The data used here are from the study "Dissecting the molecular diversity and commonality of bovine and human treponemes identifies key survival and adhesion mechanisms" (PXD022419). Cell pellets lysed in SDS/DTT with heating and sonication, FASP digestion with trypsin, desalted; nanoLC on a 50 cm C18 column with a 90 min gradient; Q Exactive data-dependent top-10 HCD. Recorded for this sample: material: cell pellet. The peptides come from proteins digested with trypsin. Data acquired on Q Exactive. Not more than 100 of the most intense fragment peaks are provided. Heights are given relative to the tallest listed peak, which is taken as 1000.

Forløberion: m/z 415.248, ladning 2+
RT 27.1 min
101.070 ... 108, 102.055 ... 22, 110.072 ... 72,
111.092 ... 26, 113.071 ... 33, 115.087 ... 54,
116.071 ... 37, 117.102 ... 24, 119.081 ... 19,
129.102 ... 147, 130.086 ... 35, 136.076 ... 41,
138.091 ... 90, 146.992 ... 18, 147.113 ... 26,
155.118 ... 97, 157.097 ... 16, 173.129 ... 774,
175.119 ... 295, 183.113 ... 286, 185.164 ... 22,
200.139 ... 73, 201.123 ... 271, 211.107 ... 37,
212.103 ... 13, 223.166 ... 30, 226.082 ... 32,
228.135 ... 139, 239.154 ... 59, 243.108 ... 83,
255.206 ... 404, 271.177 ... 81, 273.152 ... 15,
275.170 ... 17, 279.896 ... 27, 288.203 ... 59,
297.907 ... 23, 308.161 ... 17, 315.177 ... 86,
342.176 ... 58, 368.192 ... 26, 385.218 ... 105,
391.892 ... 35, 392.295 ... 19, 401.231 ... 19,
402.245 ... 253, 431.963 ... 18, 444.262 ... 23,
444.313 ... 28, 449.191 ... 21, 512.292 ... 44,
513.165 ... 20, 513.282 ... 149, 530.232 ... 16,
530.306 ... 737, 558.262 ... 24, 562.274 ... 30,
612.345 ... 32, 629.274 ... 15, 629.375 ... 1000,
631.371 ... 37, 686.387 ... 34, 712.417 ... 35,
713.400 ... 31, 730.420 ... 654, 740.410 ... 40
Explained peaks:
101.070 → Imm-Q
173.129 → a(2)
175.119 → y(1)
183.113 → b(2)-H2O
200.139 → internal-VQ-CO
201.123 → b(2)
228.135 → internal-VQ
243.108 → internal-QN
271.177 → y(2)-NH3
288.203 → y(2)
342.176 → internal-VQN
385.218 → y(3)-NH3
402.245 → y(3)
512.292 → y(4)-H2O
513.282 → y(4)-NH3
530.306 → y(4)
612.345 → y(5)-NH3
629.375 → y(5)
712.417 → y(6)-H2O
713.400 → y(6)-NH3
730.420 → y(6)
Candidates: {"VTVQNLR": "secure"}
Modifications: none; Monoisotopic mass: 828.4818 Da; Explained intensity: 73%; Precursor neutral mass: 828.481 Da